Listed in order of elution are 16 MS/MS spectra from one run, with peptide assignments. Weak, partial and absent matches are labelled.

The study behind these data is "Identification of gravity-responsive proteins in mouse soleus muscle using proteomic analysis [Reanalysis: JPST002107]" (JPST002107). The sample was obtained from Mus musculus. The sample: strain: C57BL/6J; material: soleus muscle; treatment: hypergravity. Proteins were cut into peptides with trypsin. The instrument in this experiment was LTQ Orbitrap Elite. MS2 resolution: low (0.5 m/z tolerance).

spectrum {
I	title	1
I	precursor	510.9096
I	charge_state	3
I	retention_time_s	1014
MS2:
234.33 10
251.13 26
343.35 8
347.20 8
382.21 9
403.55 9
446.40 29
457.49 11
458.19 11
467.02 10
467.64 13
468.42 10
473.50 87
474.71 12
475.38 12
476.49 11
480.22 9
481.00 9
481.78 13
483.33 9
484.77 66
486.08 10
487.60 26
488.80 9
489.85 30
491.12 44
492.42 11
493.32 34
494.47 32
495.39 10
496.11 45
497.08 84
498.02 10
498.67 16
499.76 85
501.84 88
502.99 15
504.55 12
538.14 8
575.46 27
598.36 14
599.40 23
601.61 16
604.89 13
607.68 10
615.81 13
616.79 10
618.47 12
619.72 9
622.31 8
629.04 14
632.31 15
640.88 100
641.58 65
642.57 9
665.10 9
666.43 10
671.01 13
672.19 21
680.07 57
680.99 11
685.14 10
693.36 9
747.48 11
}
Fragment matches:
640.88,y11^2
473.50,y12^3
489.85,y8^2
575.46,y10^2
251.13,b2
618.47,y5
747.48,y6
382.21,b3
Likeliest peptide: IHMGNC[+57.0215]AENTAK[+57.0215]K
Confidence: 0.60
Next best: IHMGNC[+57.0215]AENTAKK[+57.0215] (0.05)

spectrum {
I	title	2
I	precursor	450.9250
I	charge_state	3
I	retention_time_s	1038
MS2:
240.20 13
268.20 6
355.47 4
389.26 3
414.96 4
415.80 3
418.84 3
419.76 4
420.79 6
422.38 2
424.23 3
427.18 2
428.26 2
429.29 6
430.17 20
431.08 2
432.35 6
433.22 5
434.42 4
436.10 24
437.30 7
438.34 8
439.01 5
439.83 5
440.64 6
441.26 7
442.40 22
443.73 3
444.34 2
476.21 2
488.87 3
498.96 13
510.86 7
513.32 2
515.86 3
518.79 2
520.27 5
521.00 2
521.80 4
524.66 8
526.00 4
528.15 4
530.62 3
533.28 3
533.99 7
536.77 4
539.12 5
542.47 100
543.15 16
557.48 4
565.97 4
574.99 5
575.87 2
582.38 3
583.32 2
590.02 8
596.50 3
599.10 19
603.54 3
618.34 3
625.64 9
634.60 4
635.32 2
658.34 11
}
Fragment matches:
542.47,y10^2
442.40,y3-17
599.10,y11^2
240.20,a2
498.96,y9^2
590.02,y11-18^2
268.20,b2
513.32,b5
Likeliest peptide: [+57.0215]-PLSGTPAPNKRR
Confidence: 0.30

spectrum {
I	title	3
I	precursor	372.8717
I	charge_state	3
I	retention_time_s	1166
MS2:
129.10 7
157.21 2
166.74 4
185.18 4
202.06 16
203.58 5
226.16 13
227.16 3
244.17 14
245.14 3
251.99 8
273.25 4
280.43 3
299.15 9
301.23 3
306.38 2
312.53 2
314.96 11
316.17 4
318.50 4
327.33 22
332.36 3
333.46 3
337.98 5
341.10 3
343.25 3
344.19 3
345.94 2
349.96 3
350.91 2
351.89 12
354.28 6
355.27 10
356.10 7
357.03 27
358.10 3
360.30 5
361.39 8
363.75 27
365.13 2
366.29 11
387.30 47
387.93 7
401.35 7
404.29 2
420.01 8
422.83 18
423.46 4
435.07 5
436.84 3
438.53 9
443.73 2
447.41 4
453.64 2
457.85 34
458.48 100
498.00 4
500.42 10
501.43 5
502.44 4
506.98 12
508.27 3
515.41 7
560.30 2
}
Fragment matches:
458.48,y9^2
387.30,y7^2
422.83,y8^2
202.06,b2
351.89,y6^2
273.25,b3
344.19,b4
332.36,y2
560.30,y4
Likeliest peptide: SNAAAAALDK[+57.0215]K
Confidence: 0.65
Next best: SNAAAAALD[+57.0215]KK (0.05)

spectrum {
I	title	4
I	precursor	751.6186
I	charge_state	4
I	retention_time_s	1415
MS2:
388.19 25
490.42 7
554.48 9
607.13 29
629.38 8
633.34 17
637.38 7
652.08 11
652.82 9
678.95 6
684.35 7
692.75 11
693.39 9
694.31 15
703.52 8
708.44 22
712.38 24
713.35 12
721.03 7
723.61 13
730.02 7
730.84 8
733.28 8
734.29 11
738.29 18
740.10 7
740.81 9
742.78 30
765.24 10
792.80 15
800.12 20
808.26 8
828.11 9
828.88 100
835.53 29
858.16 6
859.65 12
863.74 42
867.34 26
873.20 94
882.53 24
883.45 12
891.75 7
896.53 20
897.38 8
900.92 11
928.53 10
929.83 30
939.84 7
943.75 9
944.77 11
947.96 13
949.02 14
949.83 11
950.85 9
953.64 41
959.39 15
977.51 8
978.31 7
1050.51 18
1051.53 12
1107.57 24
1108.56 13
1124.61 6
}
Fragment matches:
828.88,y18^2
873.20,b29^3
388.19,y4
712.38,b8
882.53,b10
1107.57,b13
896.53,b20^2
800.12,y17^2
1050.51,b12
633.34,y20^3
694.31,b8-18 or b16-18^2
949.02,y20^2
1108.56,b13 13C
1051.53,b12 13C
713.35,b8 13C
883.45,b10 13C
928.53,y10
554.48,b13^2
703.52,b16^2
977.51,y21^2
629.38,y7
684.35,a8
490.42,b11^2
1124.61,y12-17
Likeliest peptide: GPSGERGAP[+15.9949]GPAGP[+15.9949]KGSP[+15.9949]GEAGRP[+15.9949]GEAGLP[+15.9949]GAK
Confidence: 0.70

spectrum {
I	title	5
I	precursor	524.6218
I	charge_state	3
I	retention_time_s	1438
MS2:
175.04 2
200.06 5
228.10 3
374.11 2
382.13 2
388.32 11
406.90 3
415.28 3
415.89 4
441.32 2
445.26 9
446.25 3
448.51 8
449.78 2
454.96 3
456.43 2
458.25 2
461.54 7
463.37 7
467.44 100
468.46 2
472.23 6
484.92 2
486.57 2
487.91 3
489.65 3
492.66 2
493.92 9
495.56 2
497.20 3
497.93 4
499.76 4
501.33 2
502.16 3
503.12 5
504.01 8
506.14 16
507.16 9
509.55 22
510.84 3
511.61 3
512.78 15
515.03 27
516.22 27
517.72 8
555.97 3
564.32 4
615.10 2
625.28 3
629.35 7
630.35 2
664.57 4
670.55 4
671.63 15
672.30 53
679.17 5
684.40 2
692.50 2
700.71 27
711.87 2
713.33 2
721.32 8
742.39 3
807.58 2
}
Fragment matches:
445.26,y4
629.35,y6
472.23,b8^2
564.32,b10^2
742.39,y7
446.25,y4 13C
374.11,y3
630.35,y6 13C
Likeliest peptide: NTKK[+57.0215]EGDLLAAQAR
Confidence: 0.30
Next best: [+57.0215]-NTKKEGDLLAAQAR (0.15); NTK[+57.0215]KEGDLLAAQAR (0.10); NTKKEGD[+57.0215]LLAAQAR (0.10)

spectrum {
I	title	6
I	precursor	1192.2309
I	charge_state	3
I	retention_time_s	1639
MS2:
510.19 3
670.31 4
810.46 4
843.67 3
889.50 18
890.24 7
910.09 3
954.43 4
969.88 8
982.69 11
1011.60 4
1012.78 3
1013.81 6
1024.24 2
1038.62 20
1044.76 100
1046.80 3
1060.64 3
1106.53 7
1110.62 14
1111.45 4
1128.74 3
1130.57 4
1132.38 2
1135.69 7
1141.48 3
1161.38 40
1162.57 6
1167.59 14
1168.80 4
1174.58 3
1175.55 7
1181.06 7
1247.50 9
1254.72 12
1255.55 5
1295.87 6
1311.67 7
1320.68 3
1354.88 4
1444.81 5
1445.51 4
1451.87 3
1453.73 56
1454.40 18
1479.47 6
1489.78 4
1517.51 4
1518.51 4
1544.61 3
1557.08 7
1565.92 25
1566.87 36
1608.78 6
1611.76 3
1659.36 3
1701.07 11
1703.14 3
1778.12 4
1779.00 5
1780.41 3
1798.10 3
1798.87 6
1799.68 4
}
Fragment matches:
889.50,b17-18^2
1247.50,b13-18
1175.55,b23^2
1608.78,y14
Likeliest peptide: AGSMTVTVGETC[+57.0215]ALEC[+57.0215]KVAGTPELSVEWYKDGK isolated at M+1
Confidence: 0.40

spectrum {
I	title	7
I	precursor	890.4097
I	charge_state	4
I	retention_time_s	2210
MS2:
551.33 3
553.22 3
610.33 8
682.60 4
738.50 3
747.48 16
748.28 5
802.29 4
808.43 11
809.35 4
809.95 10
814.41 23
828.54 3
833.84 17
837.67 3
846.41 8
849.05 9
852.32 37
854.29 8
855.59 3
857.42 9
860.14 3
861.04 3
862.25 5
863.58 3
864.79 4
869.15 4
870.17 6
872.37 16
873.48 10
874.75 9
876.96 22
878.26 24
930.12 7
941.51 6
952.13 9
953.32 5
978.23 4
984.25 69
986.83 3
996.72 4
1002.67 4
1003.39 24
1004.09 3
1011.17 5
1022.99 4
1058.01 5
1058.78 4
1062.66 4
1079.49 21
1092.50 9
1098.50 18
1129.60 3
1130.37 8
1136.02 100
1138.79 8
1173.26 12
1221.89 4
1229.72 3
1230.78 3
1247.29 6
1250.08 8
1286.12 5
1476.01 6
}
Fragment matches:
984.25,y32^3
814.41,y26^3
808.43,y18^2 or y26-18^3
857.42,y28^3
610.33,b7
802.29,b9-18
1022.99,y22^2
553.22,b6
1229.72,b27^2
Likeliest peptide: GPPGPM[+15.9949]GPP[+15.9949]GLAGPP[+15.9949]GESGREGSP[+15.9949]GAEGSP[+15.9949]GRDGAP[+15.9949]GAK
Confidence: 0.15
Next best: GPP[+15.9949]GPMGPP[+15.9949]GLAGP[+15.9949]PGESGREGSP[+15.9949]GAEGSP[+15.9949]GRDGAP[+15.9949]GAK (0.10)

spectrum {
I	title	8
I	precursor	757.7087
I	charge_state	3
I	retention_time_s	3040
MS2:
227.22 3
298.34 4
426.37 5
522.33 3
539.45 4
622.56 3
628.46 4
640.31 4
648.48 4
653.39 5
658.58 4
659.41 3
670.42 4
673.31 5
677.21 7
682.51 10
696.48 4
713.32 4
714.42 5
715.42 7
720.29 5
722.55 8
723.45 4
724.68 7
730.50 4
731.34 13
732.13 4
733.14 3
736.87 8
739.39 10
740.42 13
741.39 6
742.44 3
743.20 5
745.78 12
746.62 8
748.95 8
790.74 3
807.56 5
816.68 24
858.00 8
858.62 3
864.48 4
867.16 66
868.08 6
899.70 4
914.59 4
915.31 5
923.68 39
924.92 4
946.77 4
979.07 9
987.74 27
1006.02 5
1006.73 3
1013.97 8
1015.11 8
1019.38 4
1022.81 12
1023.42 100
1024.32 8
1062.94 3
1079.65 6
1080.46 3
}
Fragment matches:
1023.42,y18^2
867.16,y15^2
923.68,y16^2
987.74,y17^2
816.68,y14^2
682.51,y18^3
858.00,y15-18^2
1013.97,y18-18^2
1079.65,y19^2
426.37,b4
720.29,y6
640.31,b6
539.45,b5
1019.38,y9-18
298.34,b3
227.22,b2
522.33,b5-17
Likeliest peptide: ILAQITGTEH[+57.0215]LTESENDNTK
Confidence: 0.40
Next best: ILAQITGTE[+57.0215]HLTESENDNTK (0.25); ILAQITGTEHLTE[+57.0215]SENDNTK (0.05)

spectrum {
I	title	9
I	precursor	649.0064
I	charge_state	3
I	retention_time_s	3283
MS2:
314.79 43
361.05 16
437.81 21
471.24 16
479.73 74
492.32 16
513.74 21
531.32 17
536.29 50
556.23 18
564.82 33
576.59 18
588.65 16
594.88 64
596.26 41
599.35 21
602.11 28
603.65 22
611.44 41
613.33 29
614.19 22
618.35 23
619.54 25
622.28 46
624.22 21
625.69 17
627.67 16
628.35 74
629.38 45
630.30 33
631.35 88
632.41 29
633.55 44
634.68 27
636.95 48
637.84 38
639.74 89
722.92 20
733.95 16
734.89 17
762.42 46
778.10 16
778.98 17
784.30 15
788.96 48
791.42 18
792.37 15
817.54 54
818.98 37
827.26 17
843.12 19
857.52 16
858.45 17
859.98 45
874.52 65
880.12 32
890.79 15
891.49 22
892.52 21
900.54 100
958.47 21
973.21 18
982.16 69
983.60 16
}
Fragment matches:
479.73,b9^2
874.52,y7
817.54,y6
536.29,b10^2
622.28,y11^2
564.82,b11^2
613.33,b12^2
958.47,b9
437.81,y7^2
843.12,b15^2
778.98,b14^2
Likeliest peptide: RQFAAQANAIGPW[+31.9898]IQNK
Confidence: 0.25

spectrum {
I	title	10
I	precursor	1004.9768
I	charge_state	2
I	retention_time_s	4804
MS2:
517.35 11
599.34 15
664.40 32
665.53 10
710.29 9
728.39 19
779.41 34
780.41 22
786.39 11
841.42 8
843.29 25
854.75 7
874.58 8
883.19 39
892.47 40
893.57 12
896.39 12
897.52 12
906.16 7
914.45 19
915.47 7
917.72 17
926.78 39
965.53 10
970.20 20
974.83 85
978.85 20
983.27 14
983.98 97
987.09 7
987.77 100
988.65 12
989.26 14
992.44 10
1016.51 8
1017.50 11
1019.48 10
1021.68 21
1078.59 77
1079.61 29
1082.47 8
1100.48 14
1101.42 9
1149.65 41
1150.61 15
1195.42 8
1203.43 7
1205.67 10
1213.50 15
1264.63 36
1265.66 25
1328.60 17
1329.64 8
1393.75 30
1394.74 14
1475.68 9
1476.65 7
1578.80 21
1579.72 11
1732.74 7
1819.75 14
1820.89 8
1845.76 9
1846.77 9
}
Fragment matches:
1078.59,y10
1149.65,y11
892.47,y8
926.78,y18^2
883.19,y17^2
1264.63,y12
779.41,y7
664.40,y6
1393.75,y13
1079.61,y10 13C
1265.66,y12 13C
843.29,b8-17
780.41,y7 13C
1578.80,y15
1021.68,y9
914.45,b9-17
728.39,b7-17
1328.60,b13-17
1213.50,b12-17
599.34,b6-17
1150.61,y11 13C
1394.74,y13 13C
1100.48,b11-17
893.57,y8 13C
517.35,y5
665.53,y6 13C
1475.68,b14-17
1101.42,b11-17 13C
1845.76,b18-17
1846.77,b18-17 13C
1329.64,b13-17 13C
1476.65,b14-17 13C
915.47,b9-17 13C
854.75,y16^2
1732.74,b17-17
Likeliest peptide: R[+0.9840]SGEGQEDAGELDFSGLLK
Confidence: 0.99
Order not fixed by the main ion series: G5-Q6, S15-K19

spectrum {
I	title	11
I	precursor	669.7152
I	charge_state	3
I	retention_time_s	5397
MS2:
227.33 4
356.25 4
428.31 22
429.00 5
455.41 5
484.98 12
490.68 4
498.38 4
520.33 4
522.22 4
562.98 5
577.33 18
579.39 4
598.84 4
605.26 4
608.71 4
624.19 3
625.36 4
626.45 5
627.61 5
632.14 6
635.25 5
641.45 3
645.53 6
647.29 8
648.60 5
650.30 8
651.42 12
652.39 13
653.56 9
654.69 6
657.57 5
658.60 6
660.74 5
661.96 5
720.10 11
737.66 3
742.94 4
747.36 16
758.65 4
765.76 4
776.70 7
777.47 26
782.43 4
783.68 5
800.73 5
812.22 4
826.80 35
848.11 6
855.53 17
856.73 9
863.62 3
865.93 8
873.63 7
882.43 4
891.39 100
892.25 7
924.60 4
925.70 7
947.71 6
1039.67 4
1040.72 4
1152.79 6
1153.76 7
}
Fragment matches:
891.39,y15^2
826.80,y14^2
428.31,y7^2
577.33,b10^2
855.53,y7
484.98,y8^2
856.73,y7 13C
947.71,y16^2
1152.79,b10
455.41,b4
356.25,b3
227.33,b2
625.36,b11^2
520.33,b9^2
498.38,y4
1039.67,b9
Likeliest peptide: LLEVDN[+0.9840]RVVLPMELPIR
Confidence: 0.90
Order not fixed by the main ion series: D5-V9, M12-E13, L14-R17

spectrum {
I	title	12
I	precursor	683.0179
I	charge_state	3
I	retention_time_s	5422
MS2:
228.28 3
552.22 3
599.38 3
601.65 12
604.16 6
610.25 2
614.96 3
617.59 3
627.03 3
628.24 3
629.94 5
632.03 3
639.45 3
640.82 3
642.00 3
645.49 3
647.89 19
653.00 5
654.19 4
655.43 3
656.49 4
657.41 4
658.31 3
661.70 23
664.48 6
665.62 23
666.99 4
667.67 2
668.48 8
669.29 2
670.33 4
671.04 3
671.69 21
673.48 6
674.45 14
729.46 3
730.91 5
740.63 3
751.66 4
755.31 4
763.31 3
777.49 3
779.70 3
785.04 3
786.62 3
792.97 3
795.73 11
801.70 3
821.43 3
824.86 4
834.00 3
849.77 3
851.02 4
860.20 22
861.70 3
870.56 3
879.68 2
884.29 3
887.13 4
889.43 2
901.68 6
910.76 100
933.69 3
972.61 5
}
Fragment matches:
910.76,y16^2
665.62,y12^2
860.20,y15^2
601.65,y10^2 or y16-18^3
795.73,y14^2
673.48,y6
730.91,y13^2
228.28,b2
Likeliest peptide: NLTEEMAGLD[+57.0215]ENIAKLTK
Confidence: 0.15
Next best: NLTEEMAGLDE[+57.0215]NIAKLTK (0.15)

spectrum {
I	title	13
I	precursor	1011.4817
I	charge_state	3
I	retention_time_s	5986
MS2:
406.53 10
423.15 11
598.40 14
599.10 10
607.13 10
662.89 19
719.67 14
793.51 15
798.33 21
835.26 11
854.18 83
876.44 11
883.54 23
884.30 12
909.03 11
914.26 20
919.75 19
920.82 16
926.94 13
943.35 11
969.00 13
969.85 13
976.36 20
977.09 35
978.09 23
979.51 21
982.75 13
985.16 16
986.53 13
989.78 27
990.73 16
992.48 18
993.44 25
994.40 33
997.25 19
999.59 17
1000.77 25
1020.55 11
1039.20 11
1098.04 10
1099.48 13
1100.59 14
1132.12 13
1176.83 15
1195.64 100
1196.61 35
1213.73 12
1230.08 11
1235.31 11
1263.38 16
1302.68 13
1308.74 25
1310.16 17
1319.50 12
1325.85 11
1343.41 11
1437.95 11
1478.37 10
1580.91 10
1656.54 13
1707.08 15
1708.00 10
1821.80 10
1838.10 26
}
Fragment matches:
1195.64,y10
854.18,b16-18^2
1196.61,y10 13C
994.40,y8-17
1838.10,b17
1308.74,y11
883.54,y7
919.75,b17^2 or y16-18^2
1263.38,b23^2
598.40,y10^2
719.67,b13^2
1099.48,y20^2
1437.95,b13
1343.41,b24^2
Likeliest peptide: [+57.0215]-VTATYNQSPASFLSSILPSQPDYC[+57.0215]NSK
Confidence: 0.30

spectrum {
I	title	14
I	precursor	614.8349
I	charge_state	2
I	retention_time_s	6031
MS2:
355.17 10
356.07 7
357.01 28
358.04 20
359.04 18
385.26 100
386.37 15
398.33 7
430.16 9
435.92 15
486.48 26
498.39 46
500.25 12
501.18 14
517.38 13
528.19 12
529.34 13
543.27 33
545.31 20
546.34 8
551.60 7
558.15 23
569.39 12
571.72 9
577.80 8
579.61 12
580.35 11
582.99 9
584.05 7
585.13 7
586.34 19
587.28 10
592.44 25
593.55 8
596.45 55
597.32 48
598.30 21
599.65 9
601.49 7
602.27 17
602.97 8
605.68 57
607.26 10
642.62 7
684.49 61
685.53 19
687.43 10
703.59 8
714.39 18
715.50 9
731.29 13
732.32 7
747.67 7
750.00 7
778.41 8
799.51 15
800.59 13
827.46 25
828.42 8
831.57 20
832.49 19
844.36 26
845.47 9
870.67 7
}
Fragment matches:
385.26,y3
684.49,y5
605.68,parent-18^2
498.39,y4
844.36,b6
831.57,y6
545.31,b4
685.53,y5 13C
386.37,y3 13C
731.29,b5
845.47,b6 13C
546.34,b4 13C
398.33,b3
732.32,b5 13C
Likeliest peptide: [+57.0215]-GPWFWIPLR
Confidence: 0.55

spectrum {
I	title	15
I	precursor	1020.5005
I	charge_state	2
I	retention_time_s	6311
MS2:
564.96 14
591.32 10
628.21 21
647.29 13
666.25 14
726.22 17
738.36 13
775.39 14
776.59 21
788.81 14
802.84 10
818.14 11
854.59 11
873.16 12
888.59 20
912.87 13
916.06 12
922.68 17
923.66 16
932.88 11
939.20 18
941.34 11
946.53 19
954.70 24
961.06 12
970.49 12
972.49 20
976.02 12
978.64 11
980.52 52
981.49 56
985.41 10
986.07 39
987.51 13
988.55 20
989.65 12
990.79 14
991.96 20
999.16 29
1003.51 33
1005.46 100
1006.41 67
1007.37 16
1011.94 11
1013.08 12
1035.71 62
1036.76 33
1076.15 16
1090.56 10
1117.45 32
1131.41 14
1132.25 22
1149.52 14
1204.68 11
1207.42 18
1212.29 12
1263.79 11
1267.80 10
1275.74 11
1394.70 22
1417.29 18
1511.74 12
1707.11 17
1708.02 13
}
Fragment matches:
1005.46,y9
1006.41,y9 13C
1035.71,b8
1036.76,b8 13C
1394.70,b11
922.68,b7
775.39,b6
647.29,b5
987.51,y9-18
1263.79,b10
Likeliest peptide: KIEFEQFLPMMQAISNN
Confidence: 0.99
Order not fixed by the main ion series: K1-E5, P9-M10, Q12-N17

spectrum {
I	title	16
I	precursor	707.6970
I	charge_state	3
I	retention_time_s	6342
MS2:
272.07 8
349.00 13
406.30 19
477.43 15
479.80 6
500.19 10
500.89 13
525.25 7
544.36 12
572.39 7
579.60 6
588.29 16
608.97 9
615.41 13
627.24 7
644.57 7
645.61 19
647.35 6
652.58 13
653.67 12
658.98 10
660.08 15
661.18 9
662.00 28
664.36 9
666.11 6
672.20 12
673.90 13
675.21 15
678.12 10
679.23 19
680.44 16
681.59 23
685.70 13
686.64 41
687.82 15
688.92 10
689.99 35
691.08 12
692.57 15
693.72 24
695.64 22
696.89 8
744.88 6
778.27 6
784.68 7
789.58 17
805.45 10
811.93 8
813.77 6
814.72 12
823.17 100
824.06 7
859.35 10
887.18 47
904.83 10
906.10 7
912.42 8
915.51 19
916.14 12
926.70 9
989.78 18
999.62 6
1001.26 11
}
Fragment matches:
823.17,y16^2
887.18,y18^2
406.30,b4
915.51,y19^2
789.58,y7
477.43,b5
615.41,y5
572.39,y11^2
778.27,b8
999.62,y9
744.88,b16-18^2
Likeliest peptide: [+43.0058]-TFGGAPGFSLGSPLSSPVFPR
Confidence: 0.85
Order not fixed by the main ion series: T1-F2, P6-F8, S9-L10, G11-S12, P13-L14, P17-R21